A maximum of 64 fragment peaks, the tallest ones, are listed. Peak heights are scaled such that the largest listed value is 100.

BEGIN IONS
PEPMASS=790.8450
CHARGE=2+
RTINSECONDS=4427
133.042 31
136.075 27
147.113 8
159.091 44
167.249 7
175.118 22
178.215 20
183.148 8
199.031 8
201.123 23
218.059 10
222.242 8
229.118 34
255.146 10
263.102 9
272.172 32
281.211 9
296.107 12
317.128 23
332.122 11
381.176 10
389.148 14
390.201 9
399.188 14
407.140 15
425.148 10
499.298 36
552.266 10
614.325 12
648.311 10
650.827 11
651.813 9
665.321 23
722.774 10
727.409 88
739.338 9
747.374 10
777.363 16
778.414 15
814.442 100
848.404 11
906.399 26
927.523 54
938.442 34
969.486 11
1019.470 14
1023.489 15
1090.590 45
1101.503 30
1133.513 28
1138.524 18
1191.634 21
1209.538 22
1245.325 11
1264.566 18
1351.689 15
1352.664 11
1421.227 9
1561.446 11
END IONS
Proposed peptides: {"VGC(cam)YYC(cam)LFQNEK": "99%"}
Molecular formula: C70H101N17O21S2
Protein match: Protein Njmu-R1 (C17orf75, Q9HAS0)
Protein positions: 122-133
Species: Homo sapiens
Observed mass: 1579.675 Da
Ion assignments:
imm(C(cam)): 133.042
imm(Y): 136.075
y1: 147.113
b3: 317.128
y3: 390.201
y5: 665.321
y6: 778.414
y7: 938.442
y8: 1101.503
y9: 1264.566
Looks chimeric with: VEC(cam)TYISIDQVPR (2+), giving y1 175.118, b2 229.118, y2 272.172, b3 389.148, y4 499.298, y5 614.325, y6 727.409, y7 814.442, y8 927.523, y9 1090.590, y10 1191.634, b10 1209.538

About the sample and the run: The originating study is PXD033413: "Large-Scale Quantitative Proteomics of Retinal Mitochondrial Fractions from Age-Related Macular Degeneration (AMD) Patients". organism=Homo sapiens. Sample details: material: retinal pigment epithelium, organelle-enriched fraction; clinical group: no AMD (Minnesota Grading System stage 1). For digestion, trypsin was used. The mass spectrometer was Orbitrap Fusion Lumos.